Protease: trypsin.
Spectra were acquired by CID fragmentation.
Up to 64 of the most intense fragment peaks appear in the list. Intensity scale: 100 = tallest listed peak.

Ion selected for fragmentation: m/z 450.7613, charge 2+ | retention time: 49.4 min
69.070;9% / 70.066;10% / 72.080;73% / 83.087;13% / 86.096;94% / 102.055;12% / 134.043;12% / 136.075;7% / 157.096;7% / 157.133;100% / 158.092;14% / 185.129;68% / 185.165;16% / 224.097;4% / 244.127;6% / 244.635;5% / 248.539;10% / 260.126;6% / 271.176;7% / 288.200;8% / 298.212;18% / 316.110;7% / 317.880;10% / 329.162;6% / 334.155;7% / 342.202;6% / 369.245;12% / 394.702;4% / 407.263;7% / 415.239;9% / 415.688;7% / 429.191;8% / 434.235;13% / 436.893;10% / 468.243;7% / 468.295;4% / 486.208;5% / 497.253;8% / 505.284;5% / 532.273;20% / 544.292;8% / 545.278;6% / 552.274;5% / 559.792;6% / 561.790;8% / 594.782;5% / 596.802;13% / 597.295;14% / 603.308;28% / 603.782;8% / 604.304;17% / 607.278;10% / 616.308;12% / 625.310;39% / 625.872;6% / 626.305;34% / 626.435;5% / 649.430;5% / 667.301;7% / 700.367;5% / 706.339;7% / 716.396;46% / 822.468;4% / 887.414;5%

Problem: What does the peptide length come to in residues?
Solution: 8 amino acid residues.

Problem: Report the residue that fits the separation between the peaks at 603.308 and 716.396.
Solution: The observed gap, 113.088, agrees with the residue mass of leucine or isoleucine (L/I), 113.084.

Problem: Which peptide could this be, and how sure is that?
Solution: ALLAEDLR - 0.99

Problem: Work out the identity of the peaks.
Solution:
288.200: y2
532.273: y4
603.308: y5
716.396: y6
415.239: y7²⁺
185.129: b2
298.212: b3
369.245: b4
158.092: y1-NH3
271.176: y2-NH3
157.133: a2
86.096: immonium L/I
102.055: immonium E

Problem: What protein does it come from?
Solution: DNA-binding protein (HFX_0632, I3R296), residues 18 to 25.

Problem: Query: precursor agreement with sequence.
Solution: Theoretical m/z = 450.7611, thus error = +0.5 ppm.